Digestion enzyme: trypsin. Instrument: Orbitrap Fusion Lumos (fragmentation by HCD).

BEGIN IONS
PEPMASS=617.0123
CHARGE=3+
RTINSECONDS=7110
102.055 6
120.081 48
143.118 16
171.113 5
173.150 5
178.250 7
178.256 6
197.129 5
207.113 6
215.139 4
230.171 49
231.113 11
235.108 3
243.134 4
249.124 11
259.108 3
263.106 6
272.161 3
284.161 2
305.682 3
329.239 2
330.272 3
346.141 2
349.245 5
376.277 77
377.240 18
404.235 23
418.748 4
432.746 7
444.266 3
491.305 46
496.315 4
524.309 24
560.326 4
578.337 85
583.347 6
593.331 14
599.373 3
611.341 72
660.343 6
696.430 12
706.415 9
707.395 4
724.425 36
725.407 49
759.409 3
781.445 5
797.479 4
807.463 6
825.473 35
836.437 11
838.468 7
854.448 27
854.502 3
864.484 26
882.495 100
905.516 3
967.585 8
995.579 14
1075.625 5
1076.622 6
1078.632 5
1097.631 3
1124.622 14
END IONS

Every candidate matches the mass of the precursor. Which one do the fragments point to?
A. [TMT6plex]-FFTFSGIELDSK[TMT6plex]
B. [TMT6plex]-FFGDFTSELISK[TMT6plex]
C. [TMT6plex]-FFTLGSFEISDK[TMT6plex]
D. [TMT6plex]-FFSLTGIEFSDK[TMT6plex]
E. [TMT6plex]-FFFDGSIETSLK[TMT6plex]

The answer is D. The counts of b and y ions that match are 4 for A, 3 for B, 6 for C, 13 for D and 3 for E.

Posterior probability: 0.99
Fragment matches:
* 102.055 = imm E
* 120.081 = imm F
* 143.118 = internal GI-CO
* 171.113 = internal GI
* 197.129 = internal LT-H2O
* 207.113 = internal FS-CO
* 215.139 = internal LT
* 230.171 = intact tag
* 235.108 = internal FS
* 243.134 = internal IE
* 272.161 = internal LTG
* 349.245 = a_1+
* 376.277 = y_1+
* 377.240 = b_1+
* 491.305 = y_2+
* 496.315 = a_2+
* 524.309 = b_2+
* 560.326 = y_3-H2O+
* 578.337 = y_3+
* 583.347 = a_3+
* 593.331 = b_3-H2O+
* 611.341 = b_3+
* 696.430 = a_4+
* 706.415 = b_4-H2O+
* 707.395 = y_4-H2O+
* 724.425 = b_4+
* 725.407 = y_4+
* 797.479 = a_5+
* 807.463 = b_5-H2O+
* 825.473 = b_5+
* 836.437 = y_5-H2O+
* 854.448 = y_5+
* 854.502 = a_6+
* 864.484 = b_6-H2O+
* 882.495 = b_6+
* 967.585 = a_7+
* 995.579 = b_7+
* 1124.622 = b_8+